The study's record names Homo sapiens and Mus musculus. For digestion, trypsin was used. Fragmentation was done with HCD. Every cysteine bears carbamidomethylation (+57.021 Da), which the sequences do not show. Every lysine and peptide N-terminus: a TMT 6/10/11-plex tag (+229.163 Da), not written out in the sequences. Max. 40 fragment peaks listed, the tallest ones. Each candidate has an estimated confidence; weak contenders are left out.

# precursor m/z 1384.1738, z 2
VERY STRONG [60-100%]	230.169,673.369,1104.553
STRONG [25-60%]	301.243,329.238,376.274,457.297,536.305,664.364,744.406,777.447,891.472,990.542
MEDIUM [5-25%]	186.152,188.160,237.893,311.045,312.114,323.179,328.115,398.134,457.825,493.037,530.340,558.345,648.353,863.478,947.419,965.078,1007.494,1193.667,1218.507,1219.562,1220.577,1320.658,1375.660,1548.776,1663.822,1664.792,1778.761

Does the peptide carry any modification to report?
No reportable modification.

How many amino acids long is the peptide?
Length: 20 residues.

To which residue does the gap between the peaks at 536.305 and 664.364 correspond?
Gap: 128.059 | Match: glutamine (Q) | Residue mass: 128.059

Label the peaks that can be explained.
230.169  intact tag
301.243  a1
328.115  DDP internal
329.238  b1
376.274  y1
457.297  b2
536.305  y2
558.345  b3
664.364  y3
673.369  b4
744.406  b5
777.447  y4
863.478  a6
891.472  b6
990.542  b7
1007.494  y6
1104.553  y7
1320.658  b10
1375.660  precursor-17^2
1548.776  b12

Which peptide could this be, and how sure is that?
VQTDAFVSNELDDPDDLQCK, firm